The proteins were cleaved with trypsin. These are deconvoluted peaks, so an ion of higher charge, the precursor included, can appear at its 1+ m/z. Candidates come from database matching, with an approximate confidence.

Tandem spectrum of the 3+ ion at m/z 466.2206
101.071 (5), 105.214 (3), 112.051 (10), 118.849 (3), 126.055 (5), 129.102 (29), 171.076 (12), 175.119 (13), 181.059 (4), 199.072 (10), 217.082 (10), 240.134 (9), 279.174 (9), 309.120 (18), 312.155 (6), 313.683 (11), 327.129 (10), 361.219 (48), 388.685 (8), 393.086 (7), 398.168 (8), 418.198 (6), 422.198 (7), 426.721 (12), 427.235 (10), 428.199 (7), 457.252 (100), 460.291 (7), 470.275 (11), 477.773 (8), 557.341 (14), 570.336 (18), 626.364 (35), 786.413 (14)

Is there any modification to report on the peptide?
Yes, list phosphorylation on S7.

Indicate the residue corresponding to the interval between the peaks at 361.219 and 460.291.
The observed gap, 99.072, agrees with the residue mass of valine (V), 99.068.

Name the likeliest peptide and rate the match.
ESQAEKS(ph)PVSVR
Match confidence: 0.99
Other candidates: -

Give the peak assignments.
mz,ion
101.071,immonium Q
175.119,y1
199.072,b2-18
217.082,b2
279.174,y5^2
313.683,y6-98^2
327.129,b3-18
361.219,y3
398.168,b4-18
426.721,y7^2
460.291,y4
477.773,y9-98^2
557.341,y5
626.364,y6-98

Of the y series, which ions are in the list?
y1, y3, y4, y5 and y7.